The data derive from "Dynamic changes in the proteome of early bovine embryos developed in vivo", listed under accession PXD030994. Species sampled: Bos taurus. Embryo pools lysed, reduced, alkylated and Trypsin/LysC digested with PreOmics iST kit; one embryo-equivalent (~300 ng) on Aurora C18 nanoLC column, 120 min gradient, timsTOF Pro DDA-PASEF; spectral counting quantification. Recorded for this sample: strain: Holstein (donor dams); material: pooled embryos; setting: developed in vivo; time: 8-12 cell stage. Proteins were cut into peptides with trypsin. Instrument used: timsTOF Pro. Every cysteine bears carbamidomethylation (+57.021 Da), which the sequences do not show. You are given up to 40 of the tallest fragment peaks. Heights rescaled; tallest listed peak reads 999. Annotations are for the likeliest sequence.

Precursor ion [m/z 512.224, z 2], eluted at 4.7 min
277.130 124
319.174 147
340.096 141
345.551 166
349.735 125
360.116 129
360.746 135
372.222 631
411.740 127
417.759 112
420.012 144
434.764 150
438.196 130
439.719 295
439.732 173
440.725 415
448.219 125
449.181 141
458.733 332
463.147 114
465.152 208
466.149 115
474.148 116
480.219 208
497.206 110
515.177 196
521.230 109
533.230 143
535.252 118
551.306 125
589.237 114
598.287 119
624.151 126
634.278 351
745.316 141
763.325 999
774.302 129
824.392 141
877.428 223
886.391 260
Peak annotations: y3 (372.222), y5 (634.278), y6-H2O (745.316), y6 (763.325)
Interpretation: M[Oxidation]LEM[Oxidation]DPQK (very likely)
Mods: oxidation on M1 and oxidation on M4; Intensity explained: 27%; Backbone bonds with an ion: 3 of 7; Organism: Bos taurus; Residues the ladder does not order: M1-L2, M4-D5, P6-K8